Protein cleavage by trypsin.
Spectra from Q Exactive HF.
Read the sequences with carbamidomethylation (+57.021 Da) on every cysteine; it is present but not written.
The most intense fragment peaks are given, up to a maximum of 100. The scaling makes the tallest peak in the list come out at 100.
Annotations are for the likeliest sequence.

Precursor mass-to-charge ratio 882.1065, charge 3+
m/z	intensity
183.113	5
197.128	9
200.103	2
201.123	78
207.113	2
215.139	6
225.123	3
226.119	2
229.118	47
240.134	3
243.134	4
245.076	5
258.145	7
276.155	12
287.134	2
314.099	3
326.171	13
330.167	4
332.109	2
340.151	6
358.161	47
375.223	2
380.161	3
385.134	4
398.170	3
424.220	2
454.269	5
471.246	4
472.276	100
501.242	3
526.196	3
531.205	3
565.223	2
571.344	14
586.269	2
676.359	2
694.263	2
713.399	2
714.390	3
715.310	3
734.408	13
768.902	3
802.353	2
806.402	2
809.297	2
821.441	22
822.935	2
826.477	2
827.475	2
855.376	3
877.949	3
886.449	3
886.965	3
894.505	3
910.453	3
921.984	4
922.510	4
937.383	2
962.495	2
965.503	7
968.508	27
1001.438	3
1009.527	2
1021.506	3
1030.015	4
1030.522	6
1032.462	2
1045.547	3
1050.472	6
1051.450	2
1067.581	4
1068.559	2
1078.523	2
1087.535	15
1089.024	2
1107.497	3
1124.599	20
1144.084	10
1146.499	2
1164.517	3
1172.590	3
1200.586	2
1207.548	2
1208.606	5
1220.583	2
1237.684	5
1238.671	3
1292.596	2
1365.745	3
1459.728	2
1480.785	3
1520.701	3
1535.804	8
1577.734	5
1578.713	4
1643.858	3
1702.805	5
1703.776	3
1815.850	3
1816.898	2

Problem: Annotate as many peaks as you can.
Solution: 276.16 y2, 375.22 y3, 472.28 y4, 571.34 y5, 734.41 y6, 821.44 y7, 968.51 y8, 1067.58 y9, 1124.60 y10, 1237.68 y11, 1643.86 y14, 921.98 y16++, 965.50 y17++, 1030.02 y18++, 1087.54 y19++, 1144.08 y20++, 1208.61 y21++, 229.12 b2, 358.16 b3, 471.25 b4, 586.27 b5, 715.31 b6, 802.35 b7, 1001.44 b9, 1164.52 b10, 1520.70 b13, 1577.73 b14, 258.15 y2-H2O, 454.27 y4-H2O, 877.95 y15-NH3++, 1021.51 y18-NH3++, 340.15 b3-H2O, 855.38 b8-H2O, 1146.50 b10-H2O, 201.12 a2, 330.17 a3, 197.13 VP internal, 200.10 AQ internal, 215.14 LE-CO internal, 225.12 LE-H2O internal, 243.13 LE internal, 245.08 DE internal, 287.13 SAQ internal, 314.10 DES-H2O internal, 326.17 PVE internal, 332.11 DES internal, 380.16 FSY-H2O internal, 398.17 FSY internal, 1030.52 y18++ isotope

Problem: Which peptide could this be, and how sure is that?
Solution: DLEIDESAQYDKIGVFSYVPVEK
How sure: almost certain